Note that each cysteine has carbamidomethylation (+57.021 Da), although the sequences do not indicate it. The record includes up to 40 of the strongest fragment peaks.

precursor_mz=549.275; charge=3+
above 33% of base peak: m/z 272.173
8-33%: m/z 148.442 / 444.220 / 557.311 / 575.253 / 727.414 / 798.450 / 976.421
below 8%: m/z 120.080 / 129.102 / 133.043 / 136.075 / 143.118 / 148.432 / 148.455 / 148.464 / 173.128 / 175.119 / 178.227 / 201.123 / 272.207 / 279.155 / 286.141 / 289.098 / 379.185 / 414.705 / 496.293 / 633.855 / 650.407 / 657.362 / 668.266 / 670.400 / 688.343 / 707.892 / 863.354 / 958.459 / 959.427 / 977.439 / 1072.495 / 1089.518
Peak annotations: y1 +R 175.119 | y2 +P 272.173 | y4 +GD 444.220 | y5 +L 557.311 | y5++ 279.155 | y6 +I 670.400 | y7 +G 727.414 | y8 +A 798.450 | y9 +C 958.459 | b2 +IS 201.123 | b5 +ENM 575.253 | b6 +L 688.343 | b9 +CAG 976.421 | b10 +I 1089.518 | b10-NH3 1072.495 | a2 173.128 | int(LGD) 286.141 | int(CAG) 289.098 | imm C(cam) 133.043
Peptide call: ISENMLCAGILGDPR [confident]
Calculated mass: 1644.7964 Da | Share of listed intensity explained: 72% | Backbone bonds with an ion: 10 of 14 | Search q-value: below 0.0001 | Observed mass: 1644.803 Da | Order not shown by the fragments: I1-S2, E3-M5, G12-D13

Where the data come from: Enzymatic digestion was performed using trypsin. Fragment spectra were generated by HCD and measured on Orbitrap Fusion Lumos.